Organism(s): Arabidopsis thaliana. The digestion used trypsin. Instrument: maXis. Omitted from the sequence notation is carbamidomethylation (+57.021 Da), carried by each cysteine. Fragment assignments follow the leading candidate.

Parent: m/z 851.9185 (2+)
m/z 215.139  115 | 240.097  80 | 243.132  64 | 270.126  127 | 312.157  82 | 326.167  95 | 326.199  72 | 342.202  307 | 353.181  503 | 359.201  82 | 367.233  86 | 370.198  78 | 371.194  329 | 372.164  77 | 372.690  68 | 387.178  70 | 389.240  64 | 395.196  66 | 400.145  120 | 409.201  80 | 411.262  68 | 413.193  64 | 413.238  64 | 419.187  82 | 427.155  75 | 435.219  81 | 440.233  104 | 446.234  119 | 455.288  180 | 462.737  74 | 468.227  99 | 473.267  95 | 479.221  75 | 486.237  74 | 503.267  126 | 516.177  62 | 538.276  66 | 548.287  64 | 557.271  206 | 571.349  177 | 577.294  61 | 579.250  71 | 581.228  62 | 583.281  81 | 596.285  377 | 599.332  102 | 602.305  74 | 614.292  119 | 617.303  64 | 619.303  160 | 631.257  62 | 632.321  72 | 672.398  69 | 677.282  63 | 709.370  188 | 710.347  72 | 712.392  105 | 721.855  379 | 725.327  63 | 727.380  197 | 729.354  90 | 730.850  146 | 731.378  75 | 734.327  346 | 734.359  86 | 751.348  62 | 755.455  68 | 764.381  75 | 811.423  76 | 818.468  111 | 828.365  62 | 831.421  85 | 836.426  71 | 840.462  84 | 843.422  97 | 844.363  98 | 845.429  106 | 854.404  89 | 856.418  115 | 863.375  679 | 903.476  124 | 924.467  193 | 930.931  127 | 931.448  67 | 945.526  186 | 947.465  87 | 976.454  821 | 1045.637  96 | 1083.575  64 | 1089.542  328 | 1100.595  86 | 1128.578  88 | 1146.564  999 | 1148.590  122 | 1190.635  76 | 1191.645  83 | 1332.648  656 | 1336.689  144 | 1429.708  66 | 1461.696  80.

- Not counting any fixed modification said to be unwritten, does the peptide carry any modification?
  No, none to report.

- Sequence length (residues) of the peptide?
  The peptide has 14 residues.

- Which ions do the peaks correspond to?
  [(419.187, "y3 +EDR"), (619.303, "y5 +SL"), (734.327, "y6 +D"), (863.375, "y7 +E"), (976.454, "y8 +L"), (1089.542, "y9 +L"), (1146.564, "y10 +G"), (1332.648, "y11 +W"), (730.850, "y12^2+ +Q"), (243.132, "b2 +EI"), (371.194, "b3 +Q"), (557.271, "b4 +W"), (614.292, "b5 +G"), (727.380, "b6 +L"), (840.462, "b7 +L"), (721.855, "y12-H2O^2+"), (353.181, "b3-H2O"), (596.285, "b5-H2O"), (709.370, "b6-H2O"), (710.347, "b6-NH3"), (215.139, "a2"), (372.164, "int(QWG)"), (413.238, "int(GLLE)")]

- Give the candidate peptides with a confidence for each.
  {"EIQWGLLEDSLEDR": "99%"}